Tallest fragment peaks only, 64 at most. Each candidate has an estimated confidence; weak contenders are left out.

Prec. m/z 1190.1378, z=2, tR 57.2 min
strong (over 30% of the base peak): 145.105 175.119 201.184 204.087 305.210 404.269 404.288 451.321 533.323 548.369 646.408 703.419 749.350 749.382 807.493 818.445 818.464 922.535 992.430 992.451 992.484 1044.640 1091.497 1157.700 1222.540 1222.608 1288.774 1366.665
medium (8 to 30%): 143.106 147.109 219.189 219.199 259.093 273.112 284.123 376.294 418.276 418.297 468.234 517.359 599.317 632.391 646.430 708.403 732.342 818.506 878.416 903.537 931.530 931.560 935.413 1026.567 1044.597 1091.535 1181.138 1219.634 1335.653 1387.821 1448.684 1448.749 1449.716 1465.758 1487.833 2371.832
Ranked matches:
  (+304.21)-VELGDILLMVGGEPQSFDR	0.99
Modified residues: an iTRAQ 8-plex tag on the N-terminus
Calculated mass: 2378.2459 Da
Precursor mass error: +6.4 ppm
Share of listed intensity explained: 46%
Cleavages seen: 14 of 18
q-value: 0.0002
Source protein: Arginine biosynthesis bifunctional protein ArgJ, chloroplastic (Ahy_A02g008149, A0A445EE38)
Position in protein: 402-420
Taxon: Arachis hypogaea
Observed mass: 2378.261 Da
Labelled peaks:
mz,ion
175.119,y1
749.350,y6
878.416,y7
935.413,y8
992.451,y9
1091.497,y10
1222.540,y11
1335.653,y12
1448.749,y13
404.288,b1
533.323,b2
646.408,b3
703.419,b4
818.464,b5
931.530,b6
1044.640,b7
1157.700,b8
1288.774,b9
1387.821,b10
732.342,y6-NH3
1181.138,parent-H2O(2+)
284.123,internal GEP
305.210,intact tag

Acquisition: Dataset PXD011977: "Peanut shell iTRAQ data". Organism of origin: Arachis hypogaea. Recorded for this sample: run type: fraction series; material: shell; extract: high-pH reversed-phase peptide fraction; itraq channels: mixed treatment conditions. Peptides were generated by digestion with trypsin. Note that the instrument was TripleTOF 5600.